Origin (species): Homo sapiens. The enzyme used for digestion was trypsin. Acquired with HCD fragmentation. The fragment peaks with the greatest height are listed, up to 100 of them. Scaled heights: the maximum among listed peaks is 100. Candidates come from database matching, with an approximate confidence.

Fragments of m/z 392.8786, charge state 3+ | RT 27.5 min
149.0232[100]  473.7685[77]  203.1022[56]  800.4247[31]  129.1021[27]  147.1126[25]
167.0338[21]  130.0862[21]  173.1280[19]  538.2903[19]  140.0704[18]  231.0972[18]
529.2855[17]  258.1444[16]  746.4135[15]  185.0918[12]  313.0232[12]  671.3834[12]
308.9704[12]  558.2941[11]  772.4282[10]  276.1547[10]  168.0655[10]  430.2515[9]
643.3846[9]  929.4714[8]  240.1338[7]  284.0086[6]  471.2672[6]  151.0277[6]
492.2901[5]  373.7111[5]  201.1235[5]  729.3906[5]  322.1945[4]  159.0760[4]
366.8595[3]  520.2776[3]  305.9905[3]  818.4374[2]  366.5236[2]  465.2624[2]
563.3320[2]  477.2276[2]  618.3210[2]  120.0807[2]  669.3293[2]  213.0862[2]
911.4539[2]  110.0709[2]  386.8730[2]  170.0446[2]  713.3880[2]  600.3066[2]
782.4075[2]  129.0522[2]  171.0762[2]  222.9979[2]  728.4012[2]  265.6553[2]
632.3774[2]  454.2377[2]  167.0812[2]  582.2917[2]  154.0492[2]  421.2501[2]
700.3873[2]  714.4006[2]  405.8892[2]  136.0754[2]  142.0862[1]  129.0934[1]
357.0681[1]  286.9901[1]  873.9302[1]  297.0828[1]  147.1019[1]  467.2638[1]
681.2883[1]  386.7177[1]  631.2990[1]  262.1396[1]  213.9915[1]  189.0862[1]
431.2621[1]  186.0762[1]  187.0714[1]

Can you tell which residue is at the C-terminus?
Lysine, i.e. K.

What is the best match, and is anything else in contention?
TESLNRSIEK
Confidence in the match: very strong

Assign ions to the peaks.
129.1021: y1-H2O
130.0862: y1-NH3
147.1126: y1
173.1280: internal SL-CO
201.1235: internal SL
203.1022: a2
213.0862: b2-H2O
231.0972: b2
258.1444: y2-H2O
276.1547: y2
373.7111: y6^2
386.8730: precursor-H2O^3
421.2501: y7-H2O^2
430.2515: y7^2
471.2672: internal SLNR
473.7685: y8^2
529.2855: y9-H2O^2
538.2903: y9^2
632.3774: y5
728.4012: y6-H2O
729.3906: y6-NH3
746.4135: y6

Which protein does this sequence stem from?
Lymphocyte-specific protein 1 (LSP1, P33241), residues 202 to 211.

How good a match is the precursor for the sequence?
m/z calculated: 392.8788. Resulting error: -0.5 ppm.

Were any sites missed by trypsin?
Yes, 1: after R6.